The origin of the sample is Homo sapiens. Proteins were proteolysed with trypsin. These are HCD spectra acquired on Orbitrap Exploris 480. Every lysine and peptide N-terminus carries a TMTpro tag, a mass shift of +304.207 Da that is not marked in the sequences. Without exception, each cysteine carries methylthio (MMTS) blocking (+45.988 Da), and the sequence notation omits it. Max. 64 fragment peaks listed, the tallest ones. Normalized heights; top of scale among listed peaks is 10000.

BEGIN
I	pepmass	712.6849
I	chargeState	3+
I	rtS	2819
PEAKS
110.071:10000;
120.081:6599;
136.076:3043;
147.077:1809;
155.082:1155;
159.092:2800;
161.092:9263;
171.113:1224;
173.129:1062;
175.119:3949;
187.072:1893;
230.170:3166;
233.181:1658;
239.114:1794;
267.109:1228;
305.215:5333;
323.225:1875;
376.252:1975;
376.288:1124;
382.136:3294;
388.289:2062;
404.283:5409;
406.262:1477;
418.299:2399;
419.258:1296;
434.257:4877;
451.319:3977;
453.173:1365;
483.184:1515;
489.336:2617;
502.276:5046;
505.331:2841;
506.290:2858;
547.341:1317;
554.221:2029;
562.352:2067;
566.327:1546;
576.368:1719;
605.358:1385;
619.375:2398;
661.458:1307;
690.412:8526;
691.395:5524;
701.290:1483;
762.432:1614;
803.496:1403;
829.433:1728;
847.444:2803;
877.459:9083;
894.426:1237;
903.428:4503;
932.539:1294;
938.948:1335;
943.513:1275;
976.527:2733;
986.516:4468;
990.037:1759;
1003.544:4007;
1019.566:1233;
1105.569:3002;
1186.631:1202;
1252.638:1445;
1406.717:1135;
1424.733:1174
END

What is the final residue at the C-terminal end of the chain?
A = alanine.

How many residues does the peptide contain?
18 residues long.

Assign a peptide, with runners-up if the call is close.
{"VTGEADVEFATHEDAVAA": "99%"}

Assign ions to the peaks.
[(110.07, "H immonium"), (161.09, "y2"), (877.46, "b6"), (120.08, "F immonium"), (691.40, "b4"), (404.28, "b1"), (305.22, "tag ion"), (903.43, "b14²⁺"), (382.14, "internal-HED"), (1105.57, "b8"), (505.33, "b2"), (976.53, "b7"), (562.35, "b3"), (762.43, "b5"), (483.18, "internal-THED"), (1252.64, "b9"), (453.17, "internal-HEDA"), (938.95, "b15²⁺"), (894.43, "b14-H2O²⁺"), (1424.73, "b11"), (1406.72, "b11-H2O"), (376.29, "a1")]

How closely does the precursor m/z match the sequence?
Compared with the calculated m/z (712.6854), the error amounts to -0.7 ppm.

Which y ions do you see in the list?
y2.

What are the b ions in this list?
b1, b2, b3, b4, b5, b6, b7, b8, b9, b11, b14 and b15.

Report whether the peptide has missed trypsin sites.
Zero.